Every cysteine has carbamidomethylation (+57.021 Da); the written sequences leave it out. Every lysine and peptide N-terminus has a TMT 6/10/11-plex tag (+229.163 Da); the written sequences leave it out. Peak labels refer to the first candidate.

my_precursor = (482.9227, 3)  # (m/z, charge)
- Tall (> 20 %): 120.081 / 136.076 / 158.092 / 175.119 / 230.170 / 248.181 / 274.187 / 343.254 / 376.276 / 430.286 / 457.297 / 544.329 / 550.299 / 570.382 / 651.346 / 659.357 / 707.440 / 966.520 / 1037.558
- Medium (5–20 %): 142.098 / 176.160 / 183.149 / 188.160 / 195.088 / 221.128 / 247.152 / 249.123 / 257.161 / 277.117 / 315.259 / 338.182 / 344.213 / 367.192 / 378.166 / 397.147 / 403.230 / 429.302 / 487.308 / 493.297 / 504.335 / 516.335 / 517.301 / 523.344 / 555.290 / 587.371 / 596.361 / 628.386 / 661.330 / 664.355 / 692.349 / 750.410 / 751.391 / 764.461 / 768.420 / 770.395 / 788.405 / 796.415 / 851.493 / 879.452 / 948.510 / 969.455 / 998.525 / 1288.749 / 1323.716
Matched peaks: 120.081 imm F, 158.092 y1-NH3, 175.119 y1, 230.170 intact tag, 257.161 y2-NH3, 274.187 y2, 315.259 a1, 343.254 b1, 378.166 internal-TFE, 403.230 y3, 430.286 b2, 516.335 a3, 544.329 b3, 550.299 y4, 651.346 y5, 659.357 b4, 768.420 a5, 770.395 y6-H2O, 788.405 y6, 796.415 b5, 879.452 b6-H2O
Rank 1: LSNDHTFEVR (0.99)
PTMs: only the fixed ones
Bond coverage: 9 of 9
Measured neutral mass: 1445.746 Da
Residues whose order the peaks leave open: none

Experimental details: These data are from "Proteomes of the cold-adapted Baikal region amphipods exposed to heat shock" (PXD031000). Conditions of this sample: organism: Eulimnogammarus cyaneus; material: whole body; mixed conditions: heat shock (24.6 °C, 24 h), control 6 °C before and after exposition, pooled reference. Protease used: trypsin. The instrument was Q Exactive. Processing: isotope clusters collapsed and converted to charge 1; other peaks left as measured.